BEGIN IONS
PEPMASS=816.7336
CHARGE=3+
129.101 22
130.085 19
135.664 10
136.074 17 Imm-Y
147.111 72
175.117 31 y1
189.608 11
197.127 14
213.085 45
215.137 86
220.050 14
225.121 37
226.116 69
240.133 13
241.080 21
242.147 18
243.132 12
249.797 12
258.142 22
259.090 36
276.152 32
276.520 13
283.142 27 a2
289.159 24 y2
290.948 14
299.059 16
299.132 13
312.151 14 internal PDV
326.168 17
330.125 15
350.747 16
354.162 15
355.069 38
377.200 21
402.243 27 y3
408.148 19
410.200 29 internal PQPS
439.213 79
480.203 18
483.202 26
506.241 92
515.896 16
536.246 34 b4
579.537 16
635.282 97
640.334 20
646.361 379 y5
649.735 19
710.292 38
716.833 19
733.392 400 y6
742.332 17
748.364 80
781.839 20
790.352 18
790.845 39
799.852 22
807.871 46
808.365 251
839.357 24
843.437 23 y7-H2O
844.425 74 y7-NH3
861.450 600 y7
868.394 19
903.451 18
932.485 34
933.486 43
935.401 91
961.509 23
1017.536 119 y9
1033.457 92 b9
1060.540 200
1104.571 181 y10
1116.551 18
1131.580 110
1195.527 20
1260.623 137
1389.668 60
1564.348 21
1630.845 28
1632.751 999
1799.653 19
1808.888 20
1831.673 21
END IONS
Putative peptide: FYPQPSPDTPDVSGVQSPFINR
P(correct): 90%
Explained intensity: 37% | Backbone bonds with an ion: 10 of 21 | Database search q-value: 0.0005 | Observed mass: 2447.179 Da

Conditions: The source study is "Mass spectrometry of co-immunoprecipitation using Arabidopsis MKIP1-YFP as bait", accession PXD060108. Species: Arabidopsis thaliana. The sample: strain: Col-0; extract: anti-YFP co-immunoprecipitate. Cleavage enzyme: trypsin. Measurements were performed with Q Exactive as the instrument. Fragments with a clear isotope pattern were recalculated as singly charged ions.